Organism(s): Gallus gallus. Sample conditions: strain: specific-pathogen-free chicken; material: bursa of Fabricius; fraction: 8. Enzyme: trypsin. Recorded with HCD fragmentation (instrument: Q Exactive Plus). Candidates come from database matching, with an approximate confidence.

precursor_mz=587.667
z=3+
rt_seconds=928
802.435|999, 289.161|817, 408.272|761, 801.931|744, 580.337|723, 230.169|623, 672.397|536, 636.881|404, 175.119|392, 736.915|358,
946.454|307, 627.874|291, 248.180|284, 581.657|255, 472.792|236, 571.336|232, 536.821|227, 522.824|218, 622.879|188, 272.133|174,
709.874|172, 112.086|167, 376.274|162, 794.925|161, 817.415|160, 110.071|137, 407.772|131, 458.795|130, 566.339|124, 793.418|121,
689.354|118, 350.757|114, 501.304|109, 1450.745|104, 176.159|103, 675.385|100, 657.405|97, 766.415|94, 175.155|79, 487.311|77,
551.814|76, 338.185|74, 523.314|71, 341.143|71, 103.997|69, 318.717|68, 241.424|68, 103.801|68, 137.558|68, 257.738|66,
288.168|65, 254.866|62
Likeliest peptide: (+229.16)-LK(+229.16)DEGASLAENR, probability 99%
Modifications: a TMT 6/10/11-plex tag on the N-terminus and a TMT 6/10/11-plex tag on K2
Chemical formula: C69[13C]8H131N19[15N]2O25
Theoretical neutral mass: 1759.9834 Da
Intensity explained: 60%
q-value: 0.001
Protein match: Tetratricopeptide repeat domain 33 (TTC33, F1NB44)
Species: Gallus gallus
Observed mass: 1759.979 Da
Stretches of unproven order: none
Annotation: y1 = 175.119 | y2 = 289.161 | y6 = 689.354 | y8 = 817.415 | y9 = 946.454 | y11++ = 709.874 | b2++ = 350.757 | b3++ = 408.272 | b4++ = 472.792 | b5++ = 501.304 | b6++ = 536.821 | b7++ = 580.337 | b8++ = 636.881 | b9++ = 672.397 | b10++ = 736.915 | y2-NH3 = 272.133 | b7-H2O++ = 571.336 | b8-H2O++ = 627.874 | precursor-H2O+++ = 581.657 | R-NH3 immonium = 112.086 | intact tag = 230.169